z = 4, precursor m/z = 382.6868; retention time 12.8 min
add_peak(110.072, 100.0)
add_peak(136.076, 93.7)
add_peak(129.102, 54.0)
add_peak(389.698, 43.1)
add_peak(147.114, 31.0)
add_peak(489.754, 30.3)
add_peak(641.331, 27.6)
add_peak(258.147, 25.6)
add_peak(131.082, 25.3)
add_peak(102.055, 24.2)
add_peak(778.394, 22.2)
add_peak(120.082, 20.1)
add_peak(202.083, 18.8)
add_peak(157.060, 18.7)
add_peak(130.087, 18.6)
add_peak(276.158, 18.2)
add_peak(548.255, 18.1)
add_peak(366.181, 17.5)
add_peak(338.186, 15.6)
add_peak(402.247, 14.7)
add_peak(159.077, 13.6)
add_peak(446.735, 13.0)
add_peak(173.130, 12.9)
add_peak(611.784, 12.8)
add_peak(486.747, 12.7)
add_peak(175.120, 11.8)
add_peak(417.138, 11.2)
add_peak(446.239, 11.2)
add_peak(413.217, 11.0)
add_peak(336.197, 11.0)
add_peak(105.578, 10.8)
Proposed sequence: ASNNYSLHDIHEK
ID confidence: high, 99%
Competing matches: none in contention
Modifications: none; Chemical formula: C65H98N20O23; Theoretical neutral mass: 1526.7114 Da; Precursor error: +4.4 ppm; Share of listed intensity explained: 78%; Cleavages seen: 8 of 12; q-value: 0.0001; Protein's organism: Saccharomyces cerevisiae
Peak identities: y1 +K (147.114), y2 +E (276.158), y3 +H (413.217), y5 +DI (641.331), y6 +H (778.394), y6 2+ (389.698), y7 2+ +L (446.239), y8 2+ +S (489.754), b2 +AS (159.077), y1-H2O (129.102), y1-NH3 (130.087), y2-H2O (258.147), a2 (131.082), internal SN (202.083), internal SLH (338.186), internal LHD (366.181), imm E (102.055), imm H (110.072), imm Y (136.076)

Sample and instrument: The sample was sourced from Saccharomyces cerevisiae. The sample: material: mitochondria; genotype: wild type; method: Orbitrap Exploris 480, DDA positive mode. Digestion was done with trypsin. Dissociation method: HCD.